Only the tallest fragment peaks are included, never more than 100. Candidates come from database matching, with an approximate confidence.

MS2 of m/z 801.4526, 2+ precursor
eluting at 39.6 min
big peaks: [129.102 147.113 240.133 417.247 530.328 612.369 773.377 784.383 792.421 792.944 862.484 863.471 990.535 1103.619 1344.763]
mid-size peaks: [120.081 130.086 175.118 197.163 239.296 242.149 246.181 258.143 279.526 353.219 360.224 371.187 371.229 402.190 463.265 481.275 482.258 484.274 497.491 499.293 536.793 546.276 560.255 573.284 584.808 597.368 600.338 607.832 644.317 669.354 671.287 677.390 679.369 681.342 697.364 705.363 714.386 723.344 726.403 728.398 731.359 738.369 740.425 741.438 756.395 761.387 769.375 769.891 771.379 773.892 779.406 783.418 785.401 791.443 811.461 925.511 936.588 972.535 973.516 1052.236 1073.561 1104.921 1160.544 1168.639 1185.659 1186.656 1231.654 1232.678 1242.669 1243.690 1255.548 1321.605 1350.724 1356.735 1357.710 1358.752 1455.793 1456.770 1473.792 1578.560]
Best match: KELQLQANFLGNVK (very strong, 99%)
PTMs: none | Molecular formula: C72H120N20O21 | Share of listed intensity explained: 53% | Bond coverage: 13 of 13 | Observed mass: 1600.891 Da | Stretches of unproven order: none
Peaks accounted for: y1 147.11 | y2 246.18 | y3 360.22 | y4 417.25 | y5 530.33 | y6 677.39 | y7 791.44 | y8 862.48 | y9 990.54 | y10 1103.62 | y12 1344.76 | y13 1473.79 | b2 258.14 | b3 371.23 | b4 499.29 | b5 612.37 | b6 740.43 | b7 811.46 | b8 925.51 | b8^2+ 463.27 | b9^2+ 536.79 | b10 1185.66 | b11 1242.67 | b12 1356.74 | b13 1455.79 | b13^2+ 728.40 | y1-18 129.10 | y1-17 130.09 | y9-17 973.52 | y11-17^2+ 607.83 | y13-17 1456.77 | b2-18 240.13 | b3-18 353.22 | b4-18 481.28 | b4-17 482.26 | b10-17 1168.64 | precursor-17^2+ 792.94 | internal LQ 242.15 | internal ELQL 484.27 | imm. F 120.08 | b10 isotope 1186.66

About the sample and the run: Sample details: run type: standard. Fragmented using HCD. Material: synthetic peptides.